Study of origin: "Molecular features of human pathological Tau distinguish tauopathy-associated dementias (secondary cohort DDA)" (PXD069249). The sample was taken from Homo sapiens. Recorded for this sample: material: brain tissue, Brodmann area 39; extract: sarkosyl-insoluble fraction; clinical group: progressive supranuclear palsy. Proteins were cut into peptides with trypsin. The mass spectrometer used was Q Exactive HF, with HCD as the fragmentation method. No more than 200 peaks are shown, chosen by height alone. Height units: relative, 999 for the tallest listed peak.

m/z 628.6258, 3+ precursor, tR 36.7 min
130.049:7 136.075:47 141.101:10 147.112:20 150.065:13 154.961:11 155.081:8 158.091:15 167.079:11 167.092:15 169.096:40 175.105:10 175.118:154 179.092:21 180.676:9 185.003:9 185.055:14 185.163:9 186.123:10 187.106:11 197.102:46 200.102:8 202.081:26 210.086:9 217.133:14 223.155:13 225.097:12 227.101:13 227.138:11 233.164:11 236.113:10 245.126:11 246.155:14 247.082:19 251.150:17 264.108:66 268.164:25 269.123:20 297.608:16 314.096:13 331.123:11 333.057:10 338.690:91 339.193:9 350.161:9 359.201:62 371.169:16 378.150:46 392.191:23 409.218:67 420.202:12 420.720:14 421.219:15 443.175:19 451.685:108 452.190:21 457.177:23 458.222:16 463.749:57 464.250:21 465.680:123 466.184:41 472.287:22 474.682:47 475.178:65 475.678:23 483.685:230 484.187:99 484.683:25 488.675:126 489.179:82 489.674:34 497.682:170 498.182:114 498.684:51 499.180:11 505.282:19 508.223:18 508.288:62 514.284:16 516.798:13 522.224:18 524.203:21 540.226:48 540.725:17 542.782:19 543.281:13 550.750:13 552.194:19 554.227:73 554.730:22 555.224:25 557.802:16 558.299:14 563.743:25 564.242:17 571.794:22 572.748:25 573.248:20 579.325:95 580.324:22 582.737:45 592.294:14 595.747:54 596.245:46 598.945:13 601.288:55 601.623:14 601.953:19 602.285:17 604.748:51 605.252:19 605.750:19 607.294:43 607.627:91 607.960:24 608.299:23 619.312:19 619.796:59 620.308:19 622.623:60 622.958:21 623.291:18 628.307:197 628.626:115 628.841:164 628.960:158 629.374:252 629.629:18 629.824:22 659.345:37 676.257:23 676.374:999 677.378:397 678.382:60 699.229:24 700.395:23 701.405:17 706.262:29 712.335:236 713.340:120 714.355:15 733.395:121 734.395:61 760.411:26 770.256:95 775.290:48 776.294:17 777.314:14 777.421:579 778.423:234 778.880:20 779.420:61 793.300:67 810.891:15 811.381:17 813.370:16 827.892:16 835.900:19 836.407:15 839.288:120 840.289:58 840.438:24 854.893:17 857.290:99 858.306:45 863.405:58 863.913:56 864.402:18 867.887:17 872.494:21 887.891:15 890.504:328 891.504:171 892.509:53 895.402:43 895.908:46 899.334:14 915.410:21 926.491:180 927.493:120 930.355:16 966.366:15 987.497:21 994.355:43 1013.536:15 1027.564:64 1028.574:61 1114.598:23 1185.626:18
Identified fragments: 136.08 = imm Y, 141.10 = internal PA-CO, 158.09 = y1-NH3, 169.10 = internal PA, 175.12 = y1, 197.10 = internal SH-CO, 223.16 = internal HL-CO, 225.10 = internal SH, 246.16 = y2, 251.15 = internal HL, 268.16 = internal PAV, 338.69 = y6 2+, 339.19 = y6 2+ isotope, 392.19 = y3-NH3, 409.22 = y3, 488.68 = b8-H2O 2+, 489.18 = b8-H2O 2+ isotope, 497.68 = b8 2+, 498.18 = b8 2+ isotope, 498.68 = b8 2+ 2nd isotope, 505.28 = y9-H2O 2+, 508.29 = y4, 514.28 = y9 2+, 554.23 = b9 2+, 554.73 = b9 2+ isotope, 557.80 = y10 2+, 558.30 = y10 2+ isotope, 579.33 = y5, 580.32 = y5 isotope, 595.75 = b10-H2O 2+, 596.25 = b10-H2O 2+ isotope, 604.75 = b10 2+, 605.25 = b10 2+ isotope, 605.75 = b10 2+ 2nd isotope, 622.62 = p-H2O 3+, 622.96 = p-H2O 3+ isotope, 623.29 = p-H2O 3+ 2nd isotope, 628.63 = p 3+, 628.96 = p 3+ isotope, 659.35 = y6-NH3, 676.37 = y6, 677.38 = y6 isotope, 678.38 = y6 2nd isotope, 699.23 = b5, 777.42 = y7, 778.42 = y7 isotope, 779.42 = y7 2nd isotope, 839.29 = b7-H2O, 840.29 = b7-H2O isotope, 857.29 = b7, 872.49 = y8-H2O, 890.50 = y8, 891.50 = y8 isotope, 892.51 = y8 2nd isotope, 966.37 = a8, 994.36 = b8, 1027.56 = y9, 1028.57 = y9 isotope, 1114.60 = y10, 1185.63 = y11
Suggested sequence: [+27.9949]-HNNC[+71.0371]MASHLTPAVYAR (80%) / another sequence or form (20%)
Measured neutral mass: 1882.856 Da